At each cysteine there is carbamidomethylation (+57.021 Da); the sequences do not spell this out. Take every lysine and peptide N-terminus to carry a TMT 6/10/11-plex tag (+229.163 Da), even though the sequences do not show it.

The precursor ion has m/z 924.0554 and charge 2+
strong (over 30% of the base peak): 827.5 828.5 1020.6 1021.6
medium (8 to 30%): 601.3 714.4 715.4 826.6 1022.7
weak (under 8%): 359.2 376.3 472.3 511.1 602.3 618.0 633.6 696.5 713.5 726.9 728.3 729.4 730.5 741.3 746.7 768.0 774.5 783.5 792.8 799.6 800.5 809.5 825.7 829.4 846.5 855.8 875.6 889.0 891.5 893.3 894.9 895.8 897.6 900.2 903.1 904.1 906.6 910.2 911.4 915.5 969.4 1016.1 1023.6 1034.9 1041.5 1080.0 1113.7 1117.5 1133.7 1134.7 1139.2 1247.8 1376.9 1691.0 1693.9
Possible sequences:
* ELELLPPPPQQK 99%
Mods: only the fixed ones | Bond coverage: 6 of 11 | Measured neutral mass: 1846.096 Da | Stretches of unproven order: E1-E3, P9-Q11
Matched peaks: y1 376.3, y7++ 511.1, b3 601.3, b3 iso1 602.3, b4 714.4, b4 iso1 715.4, y4 729.4, a5 799.6, y5 826.6, b5 827.5, y7 1020.6, b7 1021.6, b7 iso1 1022.7, y8 1133.7

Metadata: Source organism: Homo sapiens. The sample: fraction: 5. The protein sample was treated with trypsin for digestion. MS2 spectra: CID, acquired on Orbitrap Fusion Lumos. Fragment m/z values are accurate only to about 0.5.